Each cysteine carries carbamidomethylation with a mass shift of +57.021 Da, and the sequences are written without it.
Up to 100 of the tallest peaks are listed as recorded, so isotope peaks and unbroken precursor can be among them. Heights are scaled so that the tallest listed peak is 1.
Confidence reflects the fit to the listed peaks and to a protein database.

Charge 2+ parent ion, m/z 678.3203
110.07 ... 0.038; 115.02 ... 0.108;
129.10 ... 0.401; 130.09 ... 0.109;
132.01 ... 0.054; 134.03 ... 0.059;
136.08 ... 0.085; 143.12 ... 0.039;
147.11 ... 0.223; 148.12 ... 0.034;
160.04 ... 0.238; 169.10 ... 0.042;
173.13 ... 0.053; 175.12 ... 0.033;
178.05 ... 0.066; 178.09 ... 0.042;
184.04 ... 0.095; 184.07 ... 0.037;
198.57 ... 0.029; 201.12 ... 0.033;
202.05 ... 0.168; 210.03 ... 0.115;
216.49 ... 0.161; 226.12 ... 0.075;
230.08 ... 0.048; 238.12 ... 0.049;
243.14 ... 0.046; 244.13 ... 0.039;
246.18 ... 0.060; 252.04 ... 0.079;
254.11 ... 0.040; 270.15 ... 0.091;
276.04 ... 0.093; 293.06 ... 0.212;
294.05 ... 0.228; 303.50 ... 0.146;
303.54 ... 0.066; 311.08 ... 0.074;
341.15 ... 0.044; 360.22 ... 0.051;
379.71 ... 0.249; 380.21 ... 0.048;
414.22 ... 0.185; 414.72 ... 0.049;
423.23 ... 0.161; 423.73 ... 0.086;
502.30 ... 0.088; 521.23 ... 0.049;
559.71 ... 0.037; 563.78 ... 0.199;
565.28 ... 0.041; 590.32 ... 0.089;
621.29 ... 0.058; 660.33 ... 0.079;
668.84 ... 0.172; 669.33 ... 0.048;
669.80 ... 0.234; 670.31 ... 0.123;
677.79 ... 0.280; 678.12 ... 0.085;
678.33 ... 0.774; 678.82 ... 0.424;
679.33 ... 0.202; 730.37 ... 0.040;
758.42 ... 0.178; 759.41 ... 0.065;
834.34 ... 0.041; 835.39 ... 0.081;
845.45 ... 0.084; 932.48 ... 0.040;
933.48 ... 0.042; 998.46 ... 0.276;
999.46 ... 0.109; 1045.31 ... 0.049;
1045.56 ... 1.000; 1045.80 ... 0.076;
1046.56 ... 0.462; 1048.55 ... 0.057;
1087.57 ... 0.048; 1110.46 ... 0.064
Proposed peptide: NDKYW[Dioxidation]DAANVK
Reliability: 90%
Formula: C59H86N16O21; Calculated monoisotopic mass: 1354.6153 Da; Mass error: +7.9 ppm; Share of listed intensity explained: 23%; Backbone bonds with an ion: 8 of 10; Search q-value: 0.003; Protein: Peptide ABC transporter substrate-binding protein (KB449_21935, A0ABT6TL90); Order taken from the database: W5-D6
Annotation: y1-H2O at 129.10, y1-NH3 at 130.09, imm Y at 136.08, y1 at 147.11, y1 M+1 at 148.12, b2 at 230.08, y5-NH3^2 at 243.14, y2 at 246.18, b3-NH3 at 341.15, y3 at 360.22, y5 at 502.30, b4 at 521.23, y9^2 at 563.78, y10^2 at 621.29, prec-NH3^2 at 669.80, prec-NH3^2 M+1 at 670.31, y7 at 835.39, y8 at 998.46, y8 M+1 at 999.46, b9 at 1110.46

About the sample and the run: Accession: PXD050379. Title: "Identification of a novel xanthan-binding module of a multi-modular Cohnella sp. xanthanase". Sample species: Cohnella sp. Sample details: strain: 56 VKM B-36720; genome: JAZDQE000000000; material: culture supernatant (secretome); extract: in-gel tryptic digest. The proteins had been digested by trypsin. These are HCD spectra acquired on Q Exactive HF.